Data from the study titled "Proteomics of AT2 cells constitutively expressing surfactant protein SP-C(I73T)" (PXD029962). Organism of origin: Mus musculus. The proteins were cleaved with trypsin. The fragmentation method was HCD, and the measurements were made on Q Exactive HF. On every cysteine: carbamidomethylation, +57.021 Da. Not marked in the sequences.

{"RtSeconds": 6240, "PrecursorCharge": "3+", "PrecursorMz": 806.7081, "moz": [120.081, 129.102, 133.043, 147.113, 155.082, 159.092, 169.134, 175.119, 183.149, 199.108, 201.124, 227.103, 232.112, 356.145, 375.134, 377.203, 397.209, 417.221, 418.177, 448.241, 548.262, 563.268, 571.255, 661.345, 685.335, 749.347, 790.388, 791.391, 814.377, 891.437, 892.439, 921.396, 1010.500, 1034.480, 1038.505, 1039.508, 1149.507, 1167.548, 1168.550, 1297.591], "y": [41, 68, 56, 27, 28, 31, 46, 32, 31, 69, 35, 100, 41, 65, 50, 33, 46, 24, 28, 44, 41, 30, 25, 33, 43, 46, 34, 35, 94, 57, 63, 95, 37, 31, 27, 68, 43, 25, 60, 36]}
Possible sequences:
1) KECPGIEPVCVDLGDWDATEK, probability 0.99
Theoretical neutral mass: 2417.0879 Da
Precursor mass error: +6.0 ppm
Share of listed intensity explained: 46%
Backbone bonds with an ion: 12 of 20
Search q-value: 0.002
Order not fixed by the main ion series: K1-C3, P4-I6, P8-V9, C10-V11, G14-D15, T19-E20
What each peak is: 129.102 [y1-18] | 133.043 [Imm-C(cam)] | 147.113 [y1] | 159.092 [Imm-W] | 375.134 [internal CVD] | 377.203 [y3] | 397.209 [internal PGIE] | 418.177 [b3] | 448.241 [y4] | 563.268 [y5] | 571.255 [internal PVCVD] | 685.335 [b6] | 749.347 [y6] | 814.377 [b7] | 921.396 [y8] | 1010.500 [b9] | 1034.480 [y9] | 1149.507 [y10]